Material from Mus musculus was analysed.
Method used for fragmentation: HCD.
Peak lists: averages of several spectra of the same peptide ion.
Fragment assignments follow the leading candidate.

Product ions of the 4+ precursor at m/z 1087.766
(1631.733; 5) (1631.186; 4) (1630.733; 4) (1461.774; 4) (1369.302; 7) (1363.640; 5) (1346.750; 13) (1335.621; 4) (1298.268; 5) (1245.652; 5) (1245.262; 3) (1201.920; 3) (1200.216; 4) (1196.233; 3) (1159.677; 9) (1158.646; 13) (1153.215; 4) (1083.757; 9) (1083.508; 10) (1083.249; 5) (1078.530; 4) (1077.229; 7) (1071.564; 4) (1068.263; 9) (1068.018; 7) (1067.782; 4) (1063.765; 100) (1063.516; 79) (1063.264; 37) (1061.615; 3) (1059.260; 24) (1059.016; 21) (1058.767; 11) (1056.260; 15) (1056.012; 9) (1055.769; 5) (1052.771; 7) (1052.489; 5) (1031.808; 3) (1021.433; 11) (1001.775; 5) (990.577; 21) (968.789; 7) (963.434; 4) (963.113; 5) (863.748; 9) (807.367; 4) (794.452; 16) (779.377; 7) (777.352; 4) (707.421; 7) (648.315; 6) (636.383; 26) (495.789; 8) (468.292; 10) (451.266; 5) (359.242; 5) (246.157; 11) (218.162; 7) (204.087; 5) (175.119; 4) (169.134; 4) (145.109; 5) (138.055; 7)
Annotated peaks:
175.119  y1 +R
468.292  y4 +PPV
636.383  y6 +PA
707.421  y7 +A
794.452  y8 +S
990.577  y10 +PV
495.789  y10++
1061.615  y11 +A
1158.646  y12 +P
1346.750  y14 +TS
1461.774  y15 +D
246.157  b1 +(+144.10)-T
359.242  b2 +L
648.315  b4 +C(+57.02)E
777.352  b5 +E
1021.433  b7 +ED
807.367  b12++
779.377  b19+++
963.113  b24+++
451.266  y4-NH3
1071.564  y22-H3PO4++
1630.733  b29-H3PO4++
218.162  a1
1063.264  prec-H3PO4++++
1083.249  prec-H2O++++
1083.508  prec-NH3++++
145.109  tag ion
963.434  b24+++ isotope
1063.516  prec-H3PO4++++ isotope
1063.765  prec-H3PO4++++ 2nd isotope
1083.757  prec-NH3++++ isotope
Peptide: (+144.10)-TLC(+57.02)EEEDEGHIRPQQAAARPSS(+79.97)AEDTSPAPVSAPAPPVR
Assignment confidence: tentative, 50%
Runners-up: (+144.10)-TLC(+57.02)EEEDEGHIRPQQAAARPS(+79.97)SAEDTSPAPVSAPAPPVR [tentative, 45%]
Localization is not certain.
Protein match: EH domain-binding protein 1-like protein 1 (Ehbp1l1, Q99MS7)
Species: Mus musculus